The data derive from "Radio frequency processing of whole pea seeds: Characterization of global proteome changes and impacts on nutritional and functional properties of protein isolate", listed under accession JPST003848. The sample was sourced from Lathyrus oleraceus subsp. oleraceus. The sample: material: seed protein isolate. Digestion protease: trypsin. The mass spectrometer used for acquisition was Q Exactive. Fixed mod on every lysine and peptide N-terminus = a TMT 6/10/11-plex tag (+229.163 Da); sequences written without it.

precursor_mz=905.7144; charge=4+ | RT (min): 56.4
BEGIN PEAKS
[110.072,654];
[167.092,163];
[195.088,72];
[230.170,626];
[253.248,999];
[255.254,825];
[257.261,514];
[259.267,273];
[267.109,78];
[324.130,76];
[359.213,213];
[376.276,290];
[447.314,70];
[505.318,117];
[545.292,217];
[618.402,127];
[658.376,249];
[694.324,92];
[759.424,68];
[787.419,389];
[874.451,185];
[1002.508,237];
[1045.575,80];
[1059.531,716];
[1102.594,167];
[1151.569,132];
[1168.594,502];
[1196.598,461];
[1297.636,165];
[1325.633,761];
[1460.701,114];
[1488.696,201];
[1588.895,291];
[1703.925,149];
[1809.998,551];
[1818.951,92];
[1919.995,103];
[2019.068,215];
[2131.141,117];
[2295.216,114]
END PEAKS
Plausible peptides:
#1 EWLESQGHEYIVTDDKEGPNSELEK	99%
PTMs: only the fixed ones
Elemental formula: C151[13C]12H250N35[15N]3O54
Error: -0.4 ppm
From protein: Formate dehydrogenase, mitochondrial (KIW84_011478, A0A9D5BF11)
Protein positions: 59-83
Neutral mass: 3618.828 Da
Residues whose order the peaks leave open: K16-E17, P19-E22
What each peak is:
1325.633 → b(9)+
1059.531 → b(7)+
110.072 → Imm-H
230.170 → tag ion
1168.594 → a(8)+
1196.598 → b(8)+
787.419 → b(4)+
1588.895 → y(10)+
376.276 → y(1)+
658.376 → b(3)+
1002.508 → b(6)+
545.292 → b(2)+
2019.068 → y(14)+
359.213 → b(1)+
1488.696 → b(10)+
874.451 → b(5)+
1102.594 → y(8)+
1297.636 → a(9)+
167.092 → int(GH-CO)
1703.925 → y(11)+
618.402 → y(3)+
505.318 → y(2)+
2295.216 → y(16)+
1460.701 → a(10)+
1919.995 → y(13)+
1818.951 → y(12)+
1045.575 → y(7)+
267.109 → int(HE)
324.130 → int(GHE)
195.088 → int(GH)
759.424 → a(4)+